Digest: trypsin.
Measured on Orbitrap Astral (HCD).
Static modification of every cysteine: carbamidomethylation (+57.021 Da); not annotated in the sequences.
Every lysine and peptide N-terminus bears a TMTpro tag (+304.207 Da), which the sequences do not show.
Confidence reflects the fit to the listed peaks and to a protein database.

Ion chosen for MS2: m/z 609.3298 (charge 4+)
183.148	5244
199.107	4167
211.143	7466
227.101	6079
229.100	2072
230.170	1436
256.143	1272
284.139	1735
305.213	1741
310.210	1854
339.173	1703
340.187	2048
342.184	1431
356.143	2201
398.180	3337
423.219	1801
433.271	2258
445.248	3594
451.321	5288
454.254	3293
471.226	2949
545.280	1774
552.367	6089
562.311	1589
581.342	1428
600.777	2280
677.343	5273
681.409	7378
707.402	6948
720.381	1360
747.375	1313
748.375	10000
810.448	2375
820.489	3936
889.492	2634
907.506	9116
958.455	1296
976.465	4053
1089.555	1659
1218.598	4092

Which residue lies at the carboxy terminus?
Lysine, i.e. K.

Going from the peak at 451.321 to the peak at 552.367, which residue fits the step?
It works out to 101.046, which fits threonine (T) (residue mass 101.048).

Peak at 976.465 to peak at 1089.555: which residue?
They sit 113.090 apart, and that matches leucine or isoleucine (L/I) (residue mass 113.084).

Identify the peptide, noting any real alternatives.
QEDAPMIEPLVPEETK
Confidence in the match: very strong

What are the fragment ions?
b4 748.375, y5 907.506, PL internal 211.143, y3 681.409, y2 552.367, EP internal 227.101, y1 451.321, b3 677.343, PL-28 internal 183.148, EP-28 internal 199.107, b8 1218.598, b6 976.465, y5-18^2+ 445.248, y5^2+ 454.254, PMIE internal 471.226, y5-18 889.492, y4 810.448, b1 433.271, PEE internal 356.143, PM internal 229.100, IEP internal 340.187, PLV internal 310.210, b2-17 545.280, intact tag 305.213, b7 1089.555, b2 562.311, PMI internal 342.184, a4 720.381, b6-18 958.455

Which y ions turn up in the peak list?
y1, y2, y3, y4 and y5.